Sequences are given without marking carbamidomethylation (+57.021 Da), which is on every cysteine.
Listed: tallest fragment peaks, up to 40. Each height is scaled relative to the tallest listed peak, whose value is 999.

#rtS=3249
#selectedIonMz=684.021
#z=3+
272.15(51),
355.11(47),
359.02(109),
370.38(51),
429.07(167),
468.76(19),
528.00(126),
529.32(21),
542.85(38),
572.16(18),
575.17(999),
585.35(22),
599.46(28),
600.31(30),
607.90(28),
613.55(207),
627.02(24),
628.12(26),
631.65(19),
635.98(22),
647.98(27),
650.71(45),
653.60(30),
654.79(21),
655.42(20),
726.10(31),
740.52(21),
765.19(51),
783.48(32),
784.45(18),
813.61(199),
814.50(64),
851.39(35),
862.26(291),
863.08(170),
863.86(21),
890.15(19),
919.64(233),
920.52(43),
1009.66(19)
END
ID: VLDPPEETDPAFPKIEPR
Confidence: 99%
Mods: none
Calculated mass: 2049.0419 Da
Intensity explained: 65%
Backbone bonds with an ion: 9 of 17
Measured neutral mass: 2049.041 Da
Peak identities:
272.15 → y2
370.38 → y6(2+)
528.00 → y9(2+)
575.17 → y15(3+)
585.35 → y10(2+)
613.55 → y16(3+)
635.98 → y11(2+)
765.19 → y13(2+)
813.61 → y14(2+)
862.26 → y15(2+)
919.64 → y16(2+)

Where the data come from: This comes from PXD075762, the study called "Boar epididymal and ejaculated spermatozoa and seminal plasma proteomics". Species: Sus scrofa domesticus. Conditions of this sample: strain: Pietrain; material: ejaculated spermatozoa; health: mature fertile; fraction: gel band 3; extract: SDS extraction, SDS-PAGE in-gel tryptic digest. Digest: trypsin. MS/MS on LTQ Orbitrap Velos, fragmentation by CID. The fragment scans are low resolution (about ±0.5 m/z).